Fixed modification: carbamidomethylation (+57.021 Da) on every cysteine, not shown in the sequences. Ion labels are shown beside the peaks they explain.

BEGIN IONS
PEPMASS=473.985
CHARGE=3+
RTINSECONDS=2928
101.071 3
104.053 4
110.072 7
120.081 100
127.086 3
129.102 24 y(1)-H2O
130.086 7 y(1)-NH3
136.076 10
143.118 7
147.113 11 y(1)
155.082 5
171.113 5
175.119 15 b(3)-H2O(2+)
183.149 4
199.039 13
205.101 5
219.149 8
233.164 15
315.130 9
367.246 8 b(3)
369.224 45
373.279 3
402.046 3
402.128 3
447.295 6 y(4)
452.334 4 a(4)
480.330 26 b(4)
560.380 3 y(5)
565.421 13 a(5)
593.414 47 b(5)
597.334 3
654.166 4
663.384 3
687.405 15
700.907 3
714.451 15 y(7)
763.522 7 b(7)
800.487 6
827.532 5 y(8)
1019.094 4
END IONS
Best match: RPLLLLGPLKTAK (99%)
Intensity explained: 40%
Backbone bonds with an ion: 8 of 12
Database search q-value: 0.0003
Measured neutral mass: 1418.933 Da
Residues the ladder does not order: R1-L3, K10-A12

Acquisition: Material from Schistosoma mansoni was analysed. The sample: material: esophageal fragment; time: adult, 45 days after mouse infection. The proteins were cleaved with trypsin.